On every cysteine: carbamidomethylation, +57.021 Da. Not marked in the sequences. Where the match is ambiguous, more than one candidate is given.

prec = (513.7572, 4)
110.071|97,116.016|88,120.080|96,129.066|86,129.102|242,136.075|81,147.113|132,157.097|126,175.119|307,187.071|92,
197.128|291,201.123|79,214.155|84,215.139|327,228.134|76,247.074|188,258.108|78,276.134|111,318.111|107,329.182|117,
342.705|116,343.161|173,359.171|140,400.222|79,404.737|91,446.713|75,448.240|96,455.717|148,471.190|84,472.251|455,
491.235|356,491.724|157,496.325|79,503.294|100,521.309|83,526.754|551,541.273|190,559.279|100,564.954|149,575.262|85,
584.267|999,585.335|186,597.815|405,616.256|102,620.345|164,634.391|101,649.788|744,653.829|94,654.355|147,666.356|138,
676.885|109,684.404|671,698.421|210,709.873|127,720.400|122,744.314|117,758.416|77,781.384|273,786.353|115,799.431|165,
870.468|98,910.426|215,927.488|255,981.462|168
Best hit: [Gln->pyro-Glu]-QFTPCQLLADHANSPNKK (90%)
Formula: C89H138N26O28S
Mass error: +5.0 ppm
Intensity explained: 15%
Backbone bonds with an ion: 7 of 17
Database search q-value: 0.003
Protein's organism: Homo sapiens
What each peak is: 147.11 is y(1)+; 758.42 is y(7)+; 448.24 is y(8)++; 541.27 is y(10)++; 597.82 is y(11)++; 654.36 is y(12)++; 564.95 is y(15)+++; 129.10 is y(1)-H2O+; 709.87 is y(13)-NH3++; 110.07 is imm(H); 120.08 is imm(F)

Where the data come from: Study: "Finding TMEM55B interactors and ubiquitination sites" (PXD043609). Sample from Homo sapiens. The study asks how the lysosomal protein TMEM55B coordinates cellular responses to oxidative stress. GFP-tagged TMEM55B (wild type or the PPXY-motif mutant P66A) was immunoprecipitated from U2OS cells treated with or without sodium arsenite, and the interactors and ubiquitination sites of TMEM55B were identified by mass spectrometry. Recorded for this sample: strain: U2OS; material: cells; genotype: overexpression of TMEM55B-GFP; extract: GFP immunoprecipitation, gel bands. Protease: trypsin. Mass spectrometer: Orbitrap Fusion Lumos. Fragmentation method: HCD.